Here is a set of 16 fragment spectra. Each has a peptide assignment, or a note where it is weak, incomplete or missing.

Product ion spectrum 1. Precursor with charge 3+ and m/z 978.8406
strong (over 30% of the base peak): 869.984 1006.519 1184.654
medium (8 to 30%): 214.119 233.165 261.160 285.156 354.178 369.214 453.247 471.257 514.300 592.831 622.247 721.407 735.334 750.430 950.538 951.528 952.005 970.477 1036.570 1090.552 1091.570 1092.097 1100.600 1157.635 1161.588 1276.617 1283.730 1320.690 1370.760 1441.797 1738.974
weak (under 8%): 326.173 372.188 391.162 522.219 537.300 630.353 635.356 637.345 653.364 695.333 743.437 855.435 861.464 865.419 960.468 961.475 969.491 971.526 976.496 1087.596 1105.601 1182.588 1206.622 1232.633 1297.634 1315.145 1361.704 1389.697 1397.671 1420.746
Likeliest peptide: NVASVC[Trioxidation]LQIGYPTVASVPHSIINGYKR (confidence 90%)
Identified fragments:
ion	m/z
b2	214.119
b3	285.156
b4-H2O	354.178
internal PTVA	369.214
b4	372.188
b5-H2O	453.247
b5	471.257
y10++	592.831
b6	622.247
y5	637.345
y13++	721.407
b7	735.334
y6	750.430
y16-NH3++	861.464
y16++	869.984
y8	950.538
y17++	951.528
y18-NH3++	971.526
b9	976.496
y19++	1036.570
y9	1087.596
y20-NH3++	1092.097
y20++	1100.600
y10	1184.654
b23++	1206.622
y22++	1232.633
y11	1283.730
y12	1370.760
y13	1441.797
y16	1738.974

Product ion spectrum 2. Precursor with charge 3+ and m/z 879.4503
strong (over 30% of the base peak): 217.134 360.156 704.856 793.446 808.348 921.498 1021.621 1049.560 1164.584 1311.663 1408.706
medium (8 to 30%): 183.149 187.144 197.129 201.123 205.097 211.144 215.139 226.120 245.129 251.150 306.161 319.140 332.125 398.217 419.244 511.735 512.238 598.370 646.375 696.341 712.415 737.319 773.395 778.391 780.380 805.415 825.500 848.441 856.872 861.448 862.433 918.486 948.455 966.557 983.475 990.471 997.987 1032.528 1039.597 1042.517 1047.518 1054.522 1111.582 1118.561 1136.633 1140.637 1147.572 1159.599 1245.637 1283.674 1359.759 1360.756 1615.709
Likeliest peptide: FGNPLLVQDVESYDPVLNPVLNR and a potassium ion in place of a proton (+37.956 Da), position not fixed by the fragments (confidence 40%)
Identified fragments:
ion	m/z
b2	205.097
b3	319.140
y5	598.370
y6	712.415
y7	825.500
y16++	948.455
y17++	997.987
y9	1021.621
y18++	1054.522
y10	1136.633
y20++	1159.599
b14	1615.709

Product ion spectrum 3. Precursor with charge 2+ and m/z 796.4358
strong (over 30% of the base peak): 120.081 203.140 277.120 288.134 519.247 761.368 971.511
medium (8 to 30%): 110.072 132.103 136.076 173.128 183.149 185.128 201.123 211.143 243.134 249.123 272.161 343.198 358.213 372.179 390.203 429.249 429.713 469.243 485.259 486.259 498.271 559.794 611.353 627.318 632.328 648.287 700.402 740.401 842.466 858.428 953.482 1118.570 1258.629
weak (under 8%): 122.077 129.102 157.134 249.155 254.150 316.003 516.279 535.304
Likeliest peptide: FEIEIEPIFASLAL (confidence 90%); else FEIEIEPLFASIAL (confidence 10%)
I/L variants: identical fragment masses.
Identified fragments (first sequence):
ion	m/z
immonium F	120.081
y1	132.103
internal SL-CO	173.128
internal PI-CO	183.149
y2-H2O	185.128
internal SL	201.123
y2	203.140
internal PI	211.143
internal EI	243.134
a2	249.123
internal ASL-H2O	254.150
internal ASL	272.161
b2	277.120
internal ASLA	343.198
internal PIF	358.213
internal EIE	372.179
b3	390.203
internal PIFA	429.249
internal EIEI	485.259
b4	519.247
b5	632.328
b6	761.368
b7	858.428
b8	971.511
b9	1118.570
b11-H2O	1258.629

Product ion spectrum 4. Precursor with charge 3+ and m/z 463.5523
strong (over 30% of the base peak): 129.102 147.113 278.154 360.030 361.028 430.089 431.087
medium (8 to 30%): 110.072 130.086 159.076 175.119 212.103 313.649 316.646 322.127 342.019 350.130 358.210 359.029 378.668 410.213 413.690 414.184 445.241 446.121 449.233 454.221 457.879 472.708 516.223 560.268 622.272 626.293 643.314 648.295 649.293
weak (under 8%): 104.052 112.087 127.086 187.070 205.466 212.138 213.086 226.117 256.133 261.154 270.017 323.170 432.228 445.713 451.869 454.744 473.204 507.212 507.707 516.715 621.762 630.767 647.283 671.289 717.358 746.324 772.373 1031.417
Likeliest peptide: KRNEDE[Carbamidomethyl]DSPNK (confidence 70%)
Identified fragments:
ion	m/z
immonium R-NH3	112.087
y1-H2O	129.102
y1-NH3	130.086
y1	147.113
b4-NH3++	256.133
y2	261.154
b5-NH3++	313.649
y3	358.210
y4	445.241
precursor-NH3+++	457.879
b7++	472.708
b8-H2O++	507.212
b8-NH3++	507.707
b8++	516.223
y5	560.268
b10++	621.762
y10-NH3++	622.272
b5-NH3	626.293
y10++	630.767
b5	643.314
y6	746.324

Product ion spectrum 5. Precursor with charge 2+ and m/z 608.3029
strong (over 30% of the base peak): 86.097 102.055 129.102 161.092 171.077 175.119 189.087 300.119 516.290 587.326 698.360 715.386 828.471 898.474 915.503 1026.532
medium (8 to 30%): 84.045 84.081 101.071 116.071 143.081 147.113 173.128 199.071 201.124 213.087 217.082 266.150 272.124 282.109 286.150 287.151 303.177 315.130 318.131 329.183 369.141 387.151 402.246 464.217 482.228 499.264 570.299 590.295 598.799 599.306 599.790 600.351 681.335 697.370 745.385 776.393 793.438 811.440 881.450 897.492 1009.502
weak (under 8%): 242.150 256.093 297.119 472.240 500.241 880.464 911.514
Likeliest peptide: no reliable match

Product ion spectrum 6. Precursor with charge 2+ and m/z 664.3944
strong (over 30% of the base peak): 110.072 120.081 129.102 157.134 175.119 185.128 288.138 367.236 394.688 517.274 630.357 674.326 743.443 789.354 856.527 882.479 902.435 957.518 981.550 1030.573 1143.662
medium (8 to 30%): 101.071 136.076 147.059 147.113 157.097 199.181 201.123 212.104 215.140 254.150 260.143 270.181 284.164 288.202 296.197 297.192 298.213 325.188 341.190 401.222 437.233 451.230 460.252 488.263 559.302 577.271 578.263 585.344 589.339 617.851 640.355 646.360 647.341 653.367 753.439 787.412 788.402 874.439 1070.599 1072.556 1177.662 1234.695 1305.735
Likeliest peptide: AILC[Propionamide]LLLGGVER (confidence 75%)
Identified fragments:
ion	m/z
a2	157.134
y1	175.119
b2	185.128
b3	298.213
internal ILC[Propionamide]	401.222
y4	460.252
y5	517.274
b5	585.344
y6	630.357
y7	743.443
y8	856.527
y9	1030.573
y10	1143.662

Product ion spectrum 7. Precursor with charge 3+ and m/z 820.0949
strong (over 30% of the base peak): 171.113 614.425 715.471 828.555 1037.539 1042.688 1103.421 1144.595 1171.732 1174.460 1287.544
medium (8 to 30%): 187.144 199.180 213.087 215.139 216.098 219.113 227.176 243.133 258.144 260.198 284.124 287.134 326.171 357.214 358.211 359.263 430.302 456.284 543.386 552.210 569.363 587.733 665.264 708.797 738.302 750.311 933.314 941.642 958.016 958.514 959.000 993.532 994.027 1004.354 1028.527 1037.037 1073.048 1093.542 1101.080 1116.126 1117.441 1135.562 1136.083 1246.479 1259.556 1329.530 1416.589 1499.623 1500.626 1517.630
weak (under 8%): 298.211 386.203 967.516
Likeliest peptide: AVSGASAGDYSDAIETLLTAIAVIK, carrying a sodium ion in place of a proton (+21.982 Da) at an undetermined site (confidence 90%)
Identified fragments:
ion	m/z
b2	171.113
internal TL-CO	187.144
internal LL-CO	199.180
internal TL	215.139
internal SGA	216.098
internal LL	227.176
internal IE	243.133
b3	258.144
y2	260.198
internal GASA	287.134
internal TAIA	357.214
a5	358.211
y3	359.263
b5	386.203
y4	430.302
y5	543.386
y6	614.425
y7	715.471
y8	828.555
y9	941.642
y18++	958.016
y18++ M+1	958.514
y19++	993.532
y19++ M+1	994.027
y20-NH3++	1028.527
y20++	1037.037
y20++ M+1	1037.539
y10	1042.688
y22++	1101.080
b12	1103.421
y23-NH3++	1136.083
y23++	1144.595
y11	1171.732
b13	1174.460
a14	1259.556
b14	1287.544
b15	1416.589
b16-H2O	1499.623
b16-H2O M+1	1500.626
b16	1517.630

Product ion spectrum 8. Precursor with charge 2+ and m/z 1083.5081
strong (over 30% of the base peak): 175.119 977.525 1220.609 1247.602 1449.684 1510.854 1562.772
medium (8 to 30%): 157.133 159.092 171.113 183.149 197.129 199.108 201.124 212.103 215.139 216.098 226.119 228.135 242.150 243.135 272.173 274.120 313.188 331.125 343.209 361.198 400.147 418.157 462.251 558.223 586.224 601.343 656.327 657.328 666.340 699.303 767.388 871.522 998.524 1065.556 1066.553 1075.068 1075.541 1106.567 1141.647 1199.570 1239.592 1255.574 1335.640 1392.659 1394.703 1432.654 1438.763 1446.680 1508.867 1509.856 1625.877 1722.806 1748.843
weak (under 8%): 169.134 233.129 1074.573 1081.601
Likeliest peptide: DSQSWIGGN[Deamidated]NEPLTGFTWR (confidence 95%)
Identified fragments:
ion	m/z
immonium W	159.092
internal IG	171.113
y1	175.119
internal LT-H2O	197.129
internal LT	215.139
internal SQ	216.098
internal IGG	228.135
internal SW	274.120
b3	331.125
y2	361.198
b4-H2O	400.147
b4	418.157
y3	462.251
b5-H2O	586.224
y5	666.340
y6	767.388
y8	977.525
y9	1106.567
y10	1220.609
y11	1335.640
y12	1392.659
y13-NH3	1432.654
y13	1449.684
y14	1562.772
y15	1748.843

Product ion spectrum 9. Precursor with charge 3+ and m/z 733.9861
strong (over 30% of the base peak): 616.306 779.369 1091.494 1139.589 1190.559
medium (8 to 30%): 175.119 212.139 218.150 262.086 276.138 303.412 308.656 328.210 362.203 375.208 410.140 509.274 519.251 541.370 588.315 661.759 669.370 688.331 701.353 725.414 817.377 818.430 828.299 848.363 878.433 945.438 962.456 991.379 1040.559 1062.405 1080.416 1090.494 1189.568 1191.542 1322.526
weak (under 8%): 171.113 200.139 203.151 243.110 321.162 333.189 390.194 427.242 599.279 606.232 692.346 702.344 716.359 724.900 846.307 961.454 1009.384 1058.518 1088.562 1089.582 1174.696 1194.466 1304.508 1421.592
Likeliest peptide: E[Methyl]EEC[Carbamidomethyl]HFYAGGQVYPGEASR (confidence 30%); else EE[Methyl]EC[Carbamidomethyl]HFYAGGQVYPGEASR (confidence 30%); else EEE[Methyl]C[Carbamidomethyl]HFYAGGQVYPGEASR (confidence 30%)
The fragments leave the site open.
Identified fragments (first sequence):
ion	m/z
y1	175.119
internal GGQ	243.110
y6++	308.656
y3	333.189
y7++	390.194
y5	519.251
y6-NH3	599.279
y6	616.306
b11++	661.759
y7	779.369
b6-H2O	828.299
b6	846.307
y8	878.433
b7-H2O	991.379
b7	1009.384
b8-H2O	1062.405
b8	1080.416
b10	1194.466
b11-H2O	1304.508
b11	1322.526
b12	1421.592

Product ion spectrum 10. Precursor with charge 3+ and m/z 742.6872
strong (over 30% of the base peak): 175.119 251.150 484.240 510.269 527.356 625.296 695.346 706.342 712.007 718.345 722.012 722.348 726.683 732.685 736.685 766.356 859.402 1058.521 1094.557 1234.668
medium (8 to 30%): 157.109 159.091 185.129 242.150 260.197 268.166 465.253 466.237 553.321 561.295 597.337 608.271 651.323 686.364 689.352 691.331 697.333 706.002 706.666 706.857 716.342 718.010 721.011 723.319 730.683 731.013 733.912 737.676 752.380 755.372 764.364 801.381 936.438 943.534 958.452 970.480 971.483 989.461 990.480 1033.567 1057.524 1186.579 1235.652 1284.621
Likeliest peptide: RPTPQDSPIFLPVDDTSFR and a calcium ion in place of two protons (+37.947 Da), position not fixed by the fragments (confidence 40%)
Identified fragments:
ion	m/z
y1-H2O	157.109
y1	175.119
y4	510.269
b10-H2O++	561.295
y5-NH3	608.271
y5	625.296
b6	695.346
precursor-H2O+++	736.685
b7-H2O	764.364
y13++	766.356
b14++	801.381
y16++	936.438
b11-H2O	1234.668
b11-NH3	1235.652

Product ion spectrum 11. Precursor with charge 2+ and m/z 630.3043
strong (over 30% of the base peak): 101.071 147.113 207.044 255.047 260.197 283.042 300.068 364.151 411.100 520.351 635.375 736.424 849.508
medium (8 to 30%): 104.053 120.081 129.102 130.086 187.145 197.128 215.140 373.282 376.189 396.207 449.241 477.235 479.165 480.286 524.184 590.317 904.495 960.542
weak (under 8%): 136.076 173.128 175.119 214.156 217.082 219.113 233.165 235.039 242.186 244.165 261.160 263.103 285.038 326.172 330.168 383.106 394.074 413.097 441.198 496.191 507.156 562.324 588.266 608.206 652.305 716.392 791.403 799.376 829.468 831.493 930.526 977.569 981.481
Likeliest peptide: C[Trioxidation]MQLTDFILK (confidence 90%)
Identified fragments:
ion	m/z
immonium Q	101.071
immonium M	104.053
immonium F	120.081
y1-H2O	129.102
y1-NH3	130.086
y1	147.113
internal LT-CO	187.145
internal LT-H2O	197.128
internal LT	215.140
internal TD	217.082
internal FI-CO	233.165
y2-H2O	242.186
a2	255.047
y2	260.197
internal FI	261.160
internal DF	263.103
b2	283.042
internal LTD	330.168
internal TDF	364.151
y3	373.282
internal DFI	376.189
a3	383.106
b3-NH3	394.074
b3	411.100
internal LTDF	477.235
y8-H2O++	480.286
a4	496.191
b4-NH3	507.156
y4	520.351
b4	524.184
b5-NH3	608.206
y5	635.375
y6	736.424
y7-H2O	831.493
y7	849.508
y8-NH3	960.542
y8	977.569

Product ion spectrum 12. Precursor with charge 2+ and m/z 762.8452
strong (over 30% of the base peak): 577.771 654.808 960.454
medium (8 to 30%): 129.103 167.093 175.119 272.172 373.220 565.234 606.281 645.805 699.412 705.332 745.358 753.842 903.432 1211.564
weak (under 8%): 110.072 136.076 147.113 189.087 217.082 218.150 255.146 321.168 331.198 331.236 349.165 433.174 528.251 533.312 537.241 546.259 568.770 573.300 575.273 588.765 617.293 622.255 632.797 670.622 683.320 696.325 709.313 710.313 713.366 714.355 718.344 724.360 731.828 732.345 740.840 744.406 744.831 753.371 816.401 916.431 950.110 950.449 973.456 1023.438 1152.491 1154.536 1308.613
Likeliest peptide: DTPGH[Carbamidomethyl]GSGWAETPR (confidence 90%)
Identified fragments:
ion	m/z
immonium H	110.072
y1	175.119
a2	189.087
b2	217.082
y2-NH3	255.146
y2	272.172
internal PGH[Carbamidomethyl]	349.165
y3	373.220
a5	537.241
b5	565.234
y10-H2O++	568.770
y5	573.300
y10++	577.771
y11++	606.281
b6	622.255
y12-H2O++	645.805
y12++	654.808
y13-H2O++	696.325
y13++	705.332
precursor-H2O++	753.842
y7	816.401
y8	903.432
y9	960.454
b10	1023.438
y10	1154.536
y11	1211.564
y12	1308.613

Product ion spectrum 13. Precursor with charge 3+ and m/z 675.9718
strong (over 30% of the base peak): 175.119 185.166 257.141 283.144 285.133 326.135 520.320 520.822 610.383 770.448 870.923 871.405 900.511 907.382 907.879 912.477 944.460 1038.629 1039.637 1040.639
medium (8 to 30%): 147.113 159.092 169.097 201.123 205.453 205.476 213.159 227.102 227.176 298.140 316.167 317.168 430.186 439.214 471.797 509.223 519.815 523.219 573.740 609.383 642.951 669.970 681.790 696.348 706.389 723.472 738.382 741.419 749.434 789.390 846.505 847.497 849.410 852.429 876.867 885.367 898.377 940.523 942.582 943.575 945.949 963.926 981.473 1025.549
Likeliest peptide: VLYSNMLGEENTYLWR and a calcium ion in place of two protons (+37.947 Da), position not fixed by the fragments (confidence 40%)
Identified fragments:
ion	m/z
immonium W	159.092
y1	175.119
a2	185.166
b2	213.159
y15+++	642.951
precursor-H2O+++	669.970
y5	738.382
y6	852.429
y14-H2O++	898.377
y14++	907.382
y14++ M+1	907.879
y15++	963.926
y7	981.473

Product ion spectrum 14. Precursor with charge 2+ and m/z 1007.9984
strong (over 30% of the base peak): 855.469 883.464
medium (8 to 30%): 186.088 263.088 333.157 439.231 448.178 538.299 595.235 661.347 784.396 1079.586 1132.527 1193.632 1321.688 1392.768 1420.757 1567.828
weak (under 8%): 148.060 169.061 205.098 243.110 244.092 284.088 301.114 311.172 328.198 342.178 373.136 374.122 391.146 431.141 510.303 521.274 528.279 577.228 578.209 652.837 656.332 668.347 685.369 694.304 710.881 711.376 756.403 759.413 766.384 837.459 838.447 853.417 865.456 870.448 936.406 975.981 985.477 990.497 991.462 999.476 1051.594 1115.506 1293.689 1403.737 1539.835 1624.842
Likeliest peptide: ERLEQQVPVNQVFGQDE (confidence 99%)
Identified fragments:
ion	m/z
y1	148.060
internal GQ	186.088
internal FG	205.098
internal NQ	243.110
internal QD	244.092
y2	263.088
internal GQD	301.114
internal PVN	311.172
internal FGQ	333.157
internal VNQ	342.178
y3-H2O	373.136
y3-NH3	374.122
y3	391.146
y4-NH3	431.141
internal PVNQ	439.231
b4	528.279
internal PVNQV	538.299
y5-H2O	577.228
y5-NH3	578.209
y5	595.235
b11-NH3++	652.837
b5	656.332
b11++	661.347
internal PVNQVF	685.369
y6	694.304
b12++	710.881
b12++ M+1	711.376
a6	756.403
b6-H2O	766.384
b6	784.396
a7	855.469
b7-H2O	865.456
b7	883.464
y8	936.406
precursor-NH3++	999.476
a9	1051.594
b9	1079.586
y10-NH3	1115.506
y10	1132.527
b10	1193.632
a11	1293.689
b11	1321.688
a12	1392.768
b12-NH3	1403.737
b12	1420.757
a13	1539.835
b13	1567.828
b14	1624.842

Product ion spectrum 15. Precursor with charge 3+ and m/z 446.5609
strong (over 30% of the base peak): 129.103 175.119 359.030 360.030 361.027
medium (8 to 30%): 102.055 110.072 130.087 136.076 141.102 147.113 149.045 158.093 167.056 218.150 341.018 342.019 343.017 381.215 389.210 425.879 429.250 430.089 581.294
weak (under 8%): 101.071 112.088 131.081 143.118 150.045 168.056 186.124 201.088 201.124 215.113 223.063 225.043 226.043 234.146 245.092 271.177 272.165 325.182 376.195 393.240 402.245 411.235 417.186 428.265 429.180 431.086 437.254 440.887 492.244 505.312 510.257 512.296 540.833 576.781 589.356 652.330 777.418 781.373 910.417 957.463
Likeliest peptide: [Carbamidomethyl]-KNKEEAAEYAK (confidence 50%); else K[Carbamidomethyl]NKEEAAEYAK (confidence 25%)
The fragments leave the site open.
Identified fragments (first sequence):
ion	m/z
immonium E	102.055
y1-H2O	129.103
y1-NH3	130.087
immonium Y	136.076
y1	147.113
b1	186.124
y2-NH3	201.124
y2	218.150
y3	381.215
b3-NH3	411.235
b3	428.265
precursor-NH3+++	440.887
y4-H2O	492.244
y4	510.257
y10++	576.781
y5	581.294
y6	652.330
y7	781.373
y8	910.417
b8	957.463

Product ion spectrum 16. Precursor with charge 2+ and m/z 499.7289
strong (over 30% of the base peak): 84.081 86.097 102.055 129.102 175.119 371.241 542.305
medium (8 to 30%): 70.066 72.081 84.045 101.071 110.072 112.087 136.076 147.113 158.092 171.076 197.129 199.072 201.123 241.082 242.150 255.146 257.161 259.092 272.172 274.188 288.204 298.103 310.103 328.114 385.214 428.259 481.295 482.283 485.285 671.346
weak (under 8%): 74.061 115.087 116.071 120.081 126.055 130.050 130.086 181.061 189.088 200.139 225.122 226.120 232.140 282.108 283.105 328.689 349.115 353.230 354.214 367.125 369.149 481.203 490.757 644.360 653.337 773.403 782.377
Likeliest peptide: ES[Dehydrated]EEGNPVR (confidence 40%); else E[Dehydrated]SEEGNPVR (confidence 35%); else ESE[Dehydrated]EGNPVR (confidence 10%)
The fragments leave the site open.
Identified fragments (first sequence):
ion	m/z
immonium P	70.066
immonium V	72.081
immonium E-H2O	84.045
a1	102.055
immonium R-NH3	112.087
y1-NH3	158.092
a2	171.076
y1	175.119
b2-H2O	181.061
internal PV	197.129
b2	199.072
internal EE-H2O	241.082
y2-NH3	257.161
internal EE	259.092
y2	274.188
b3-H2O	310.103
b3	328.114
y3-H2O	353.230
y3-NH3	354.214
y3	371.241
y4	485.285
y5	542.305
y6-H2O	653.337
y6	671.346
y7-H2O	782.377

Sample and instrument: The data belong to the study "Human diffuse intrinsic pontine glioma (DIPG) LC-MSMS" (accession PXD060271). Sample from Homo sapiens. Sample conditions: material: cells; extract: anti-Flag immunoprecipitation. Digestion: trypsin. Instrument: Q Exactive HF; fragmentation: HCD.